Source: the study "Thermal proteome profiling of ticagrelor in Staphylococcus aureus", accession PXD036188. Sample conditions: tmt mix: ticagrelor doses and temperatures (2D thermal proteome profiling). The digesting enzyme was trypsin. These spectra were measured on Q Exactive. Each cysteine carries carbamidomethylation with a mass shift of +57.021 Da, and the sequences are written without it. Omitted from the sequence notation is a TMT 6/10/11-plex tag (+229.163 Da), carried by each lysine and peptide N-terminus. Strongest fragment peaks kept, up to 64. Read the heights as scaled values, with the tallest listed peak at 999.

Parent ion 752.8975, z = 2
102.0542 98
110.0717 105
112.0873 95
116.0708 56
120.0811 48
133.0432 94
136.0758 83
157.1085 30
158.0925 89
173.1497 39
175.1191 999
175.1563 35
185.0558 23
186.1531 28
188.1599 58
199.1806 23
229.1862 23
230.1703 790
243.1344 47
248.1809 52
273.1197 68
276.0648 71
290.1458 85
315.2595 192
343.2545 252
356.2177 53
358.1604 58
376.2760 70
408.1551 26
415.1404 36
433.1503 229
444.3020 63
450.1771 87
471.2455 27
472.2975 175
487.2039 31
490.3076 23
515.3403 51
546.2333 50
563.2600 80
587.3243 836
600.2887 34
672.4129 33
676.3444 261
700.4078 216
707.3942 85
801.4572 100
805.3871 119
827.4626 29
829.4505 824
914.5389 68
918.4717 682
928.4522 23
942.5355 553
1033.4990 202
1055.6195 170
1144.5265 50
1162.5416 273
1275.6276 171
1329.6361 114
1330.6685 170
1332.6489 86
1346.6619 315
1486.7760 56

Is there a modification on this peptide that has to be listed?
None to report.

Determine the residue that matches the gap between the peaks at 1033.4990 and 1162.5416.
The match is glutamate (E): gap 129.0426, residue mass 129.0426.

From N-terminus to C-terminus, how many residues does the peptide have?
The peptide has 10 residues.

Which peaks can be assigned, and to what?
175.1191: y1 | 290.1458: y2 | 450.1771: y3 | 563.2600: y4 | 676.3444: y5 | 805.3871: y6 | 918.4717: y7 | 1033.4990: y8 | 1162.5416: y9 | 343.2545: b1 | 472.2975: b2 | 587.3243: b3 | 700.4078: b4 | 829.4505: b5 | 942.5355: b6 | 1055.6195: b7 | 1330.6685: b9 | 157.1085: y1-H2O | 158.0925: y1-NH3 | 273.1197: y2-NH3 | 433.1503: y3-NH3 | 546.2333: y4-NH3 | 1144.5265: y9-H2O | 315.2595: a1 | 444.3020: a2 | 672.4129: a4 | 801.4572: a5 | 914.5389: a6 | 243.1344: internal-IE | 276.0648: internal-CD | 356.2177: internal-IEL | 358.1604: internal-EDI | 471.2455: internal-DIEL | 487.2039: internal-EDIE | 102.0542: immonium E | 112.0873: immonium R-NH3 | 133.0432: immonium C(cam) | 230.1703: whole tag

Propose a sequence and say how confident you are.
LEDIELICDR
Probability: 99%
Lower-ranked matches: -

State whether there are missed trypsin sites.
No.

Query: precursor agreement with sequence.
The theoretical m/z is 752.8976, which gives an error of -0.1 ppm.

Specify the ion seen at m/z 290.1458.
The peak at m/z 290.1458 belongs to y2, i.e. the last 2 residues (DR), charge 1+.

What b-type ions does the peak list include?
b1, b2, b3, b4, b5, b6, b7 and b9.